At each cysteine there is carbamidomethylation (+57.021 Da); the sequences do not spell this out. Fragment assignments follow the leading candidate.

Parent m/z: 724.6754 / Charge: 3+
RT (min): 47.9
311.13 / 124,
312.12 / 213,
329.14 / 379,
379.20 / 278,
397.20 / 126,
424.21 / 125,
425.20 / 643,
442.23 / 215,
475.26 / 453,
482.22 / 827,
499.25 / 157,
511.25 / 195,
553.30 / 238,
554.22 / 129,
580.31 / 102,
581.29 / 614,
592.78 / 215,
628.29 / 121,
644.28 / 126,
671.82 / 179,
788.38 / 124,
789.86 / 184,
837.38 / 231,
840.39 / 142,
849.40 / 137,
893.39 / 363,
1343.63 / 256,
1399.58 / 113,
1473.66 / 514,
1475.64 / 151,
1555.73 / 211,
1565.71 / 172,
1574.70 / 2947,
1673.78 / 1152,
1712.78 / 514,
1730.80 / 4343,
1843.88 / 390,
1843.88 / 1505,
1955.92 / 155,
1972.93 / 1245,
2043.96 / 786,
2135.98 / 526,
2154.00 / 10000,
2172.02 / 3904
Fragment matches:
* 475.26 = y4
* 893.39 = y8
* 511.25 = y9^2+
* 592.78 = y10^2+
* 628.29 = y11^2+
* 671.82 = y12^2+
* 1473.66 = y13
* 1574.70 = y14
* 1673.78 = y15
* 837.38 = y15^2+
* 1730.80 = y16
* 1843.88 = y17
* 1972.93 = y18
* 2043.96 = y19
* 442.23 = b4
* 499.25 = b5
* 1712.78 = y16-18
* 1955.92 = y18-17
* 311.13 = b3-18
* 312.12 = b3-17
* 424.21 = b4-18
* 425.20 = b4-17
* 482.22 = b5-17
* 580.31 = b6-18
* 581.29 = b6-17
* 1565.71 = b15-17
* 840.39 = b16-18^2+
* 2172.02 = precursor
Sequence: QAELGVTMSAYKDTSDAWAK (near certain)
Formula: C94H146N24O33S; Calculated monoisotopic mass: 2171.0205 Da; Precursor error: -7.4 ppm; Bonds covered: 13 of 19; Neutral mass: 2171.004 Da

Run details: The digestion used trypsin.